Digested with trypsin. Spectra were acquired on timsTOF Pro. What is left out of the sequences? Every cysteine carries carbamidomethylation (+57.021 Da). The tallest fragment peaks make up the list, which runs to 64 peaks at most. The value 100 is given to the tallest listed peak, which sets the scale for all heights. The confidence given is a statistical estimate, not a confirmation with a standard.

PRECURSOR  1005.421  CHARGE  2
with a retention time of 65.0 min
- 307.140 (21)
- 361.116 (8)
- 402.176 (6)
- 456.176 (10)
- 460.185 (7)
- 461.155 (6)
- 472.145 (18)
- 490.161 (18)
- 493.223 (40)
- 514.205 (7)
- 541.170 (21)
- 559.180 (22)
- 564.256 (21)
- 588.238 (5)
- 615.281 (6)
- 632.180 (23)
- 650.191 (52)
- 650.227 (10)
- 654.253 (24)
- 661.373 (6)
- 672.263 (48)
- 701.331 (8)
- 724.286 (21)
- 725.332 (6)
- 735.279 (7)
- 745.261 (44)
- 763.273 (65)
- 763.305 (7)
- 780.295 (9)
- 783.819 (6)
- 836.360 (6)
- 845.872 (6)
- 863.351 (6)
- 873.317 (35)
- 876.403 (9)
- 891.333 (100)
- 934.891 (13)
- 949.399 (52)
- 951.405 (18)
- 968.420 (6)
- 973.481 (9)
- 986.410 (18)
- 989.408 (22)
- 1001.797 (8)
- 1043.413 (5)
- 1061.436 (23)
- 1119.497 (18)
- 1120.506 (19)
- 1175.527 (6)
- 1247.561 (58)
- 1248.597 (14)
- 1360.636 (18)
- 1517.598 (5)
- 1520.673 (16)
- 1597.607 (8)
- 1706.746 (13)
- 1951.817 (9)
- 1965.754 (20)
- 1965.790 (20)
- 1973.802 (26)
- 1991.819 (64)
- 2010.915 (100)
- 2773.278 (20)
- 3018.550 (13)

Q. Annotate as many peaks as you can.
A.
307.140 → y2 +CK
493.223 → y3 +W
564.256 → y4 +A
724.286 → y5 +C
949.399 → y7 +PQ
1119.497 → y9 +IG
1247.561 → y10 +Q
1360.636 → y11 +I
1520.673 → y12 +C
1706.746 → y14 +GE
361.116 → b3 +[Acetyl]-TCG
490.161 → b4 +E
650.191 → b5 +C
763.273 → b6 +I
891.333 → b7 +Q
1061.436 → b9 +IG
1517.598 → b13
989.408 → y8-NH3
472.145 → b4-H2O
632.180 → b5-H2O
745.261 → b6-H2O
873.317 → b7-H2O
986.410 → b8-H2O
1043.413 → b9-H2O
735.279 → a6
402.176 → internal CIQ
460.185 → internal GECI
1120.506 → y9 13C

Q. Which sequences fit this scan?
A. {"[Acetyl]-TCGECIQIGPQCAWCK": "near certain"}

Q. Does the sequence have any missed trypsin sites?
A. Missed cleavages: none.

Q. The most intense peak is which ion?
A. The identity of the m/z 891.333 peak is b7: the first 7 residues (TCGECIQ), charge 1+.

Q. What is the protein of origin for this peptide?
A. Integrin beta (A0A8C2HSY4, Cyprinus carpio), residues 29 to 44; number of other genes with the same peptide: 5.

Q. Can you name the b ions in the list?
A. b3, b4, b5, b6, b7, b9 and b13.